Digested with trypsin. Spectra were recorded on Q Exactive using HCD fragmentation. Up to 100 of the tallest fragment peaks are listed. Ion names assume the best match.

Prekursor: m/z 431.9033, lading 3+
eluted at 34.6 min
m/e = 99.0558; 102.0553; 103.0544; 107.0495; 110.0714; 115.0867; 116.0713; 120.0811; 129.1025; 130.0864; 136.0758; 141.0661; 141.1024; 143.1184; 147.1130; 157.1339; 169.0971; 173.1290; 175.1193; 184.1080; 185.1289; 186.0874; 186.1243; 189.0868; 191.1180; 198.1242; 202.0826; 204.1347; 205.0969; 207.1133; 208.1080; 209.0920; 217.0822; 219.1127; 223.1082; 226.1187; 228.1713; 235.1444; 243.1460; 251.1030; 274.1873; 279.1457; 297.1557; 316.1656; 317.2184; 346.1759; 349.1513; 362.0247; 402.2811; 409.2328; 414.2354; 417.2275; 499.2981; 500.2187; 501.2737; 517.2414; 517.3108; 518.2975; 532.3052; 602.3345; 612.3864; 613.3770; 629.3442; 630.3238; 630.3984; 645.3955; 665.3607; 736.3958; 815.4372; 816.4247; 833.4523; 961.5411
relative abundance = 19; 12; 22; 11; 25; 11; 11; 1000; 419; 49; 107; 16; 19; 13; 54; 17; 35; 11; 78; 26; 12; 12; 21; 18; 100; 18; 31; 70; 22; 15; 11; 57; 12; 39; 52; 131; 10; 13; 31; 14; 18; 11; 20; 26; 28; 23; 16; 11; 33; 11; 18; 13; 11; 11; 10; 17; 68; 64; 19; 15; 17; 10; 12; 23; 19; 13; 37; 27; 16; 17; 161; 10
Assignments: 147.1130 = y1 +K; 204.1347 = y2 +G; 317.2184 = y3 +L; 518.2975 = y5 +SN; 665.3607 = y6 +F; 736.3958 = y7 +A; 833.4523 = y8 +P; 417.2275 = y8 2+; 961.5411 = y9 +K; 219.1127 = b2 +FA; 629.3442 = b6; 129.1025 = y1-H2O; 130.0864 = y1-NH3; 186.1243 = y2-H2O; 414.2354 = y4-NH3; 501.2737 = y5-NH3; 815.4372 = y8-H2O; 816.4247 = y8-NH3; 191.1180 = a2; 141.1024 = int(PA-CO); 169.0971 = int(PA); 186.0874 = int(AN); 202.0826 = int(SN); 243.1460 = int(NK); 316.1656 = int(PAF); 349.1513 = int(FSN); 517.2414 = int(PAFSN); 630.3238 = int(PAFSNL); 120.0811 = imm F
Best hit: FANKPAFSNLGK [near certain]
PTMs: none
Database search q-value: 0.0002
Order taken from the database: F1-A2, S8-N9